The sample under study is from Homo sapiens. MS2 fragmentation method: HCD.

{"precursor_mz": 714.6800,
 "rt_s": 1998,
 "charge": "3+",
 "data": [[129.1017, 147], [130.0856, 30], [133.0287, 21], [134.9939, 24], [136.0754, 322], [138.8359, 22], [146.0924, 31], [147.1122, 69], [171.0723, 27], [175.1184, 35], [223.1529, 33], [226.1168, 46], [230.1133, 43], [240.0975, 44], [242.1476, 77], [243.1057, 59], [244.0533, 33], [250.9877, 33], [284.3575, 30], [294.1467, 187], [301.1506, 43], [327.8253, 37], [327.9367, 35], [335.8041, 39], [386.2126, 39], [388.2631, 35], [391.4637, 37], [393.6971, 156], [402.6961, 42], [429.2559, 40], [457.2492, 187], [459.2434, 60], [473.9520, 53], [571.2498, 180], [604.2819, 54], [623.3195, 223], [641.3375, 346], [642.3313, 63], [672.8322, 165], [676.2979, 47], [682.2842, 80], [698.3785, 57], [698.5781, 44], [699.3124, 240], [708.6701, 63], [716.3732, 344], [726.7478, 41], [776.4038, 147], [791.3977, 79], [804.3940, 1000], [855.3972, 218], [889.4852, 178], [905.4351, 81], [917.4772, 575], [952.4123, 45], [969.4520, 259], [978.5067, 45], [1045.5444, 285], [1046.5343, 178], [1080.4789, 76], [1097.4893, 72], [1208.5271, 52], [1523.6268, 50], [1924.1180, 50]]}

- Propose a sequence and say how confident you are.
  * RTQAPSYLQQNGVQNYM(ox)K | high

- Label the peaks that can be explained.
  129.1017,y1-H2O
130.0856,y1-NH3
136.0754,immonium Y
147.1122,y1
230.1133,internal TQ
242.1476,internal LQ
243.1057,internal QN
294.1467,y2
301.1506,internal TQA
386.2126,b3
393.6971,b7-H2O++
402.6961,b7++
429.2559,a4
457.2492,b4
459.2434,b8++
571.2498,y4
623.3195,b6-H2O
641.3375,b6
672.8322,b12++
682.2842,y5-NH3
699.3124,y5
708.6701,parent-H2O+++
776.4038,a7
791.3977,y7-CH4SO
804.3940,b7
855.3972,y7
889.4852,a8
917.4772,b8
952.4123,y8-NH3
969.4520,y8
1045.5444,b9
1080.4789,y9-NH3
1097.4893,y9
1208.5271,y10-NH3

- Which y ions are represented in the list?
  y1, y2, y4, y5, y7, y8 and y9.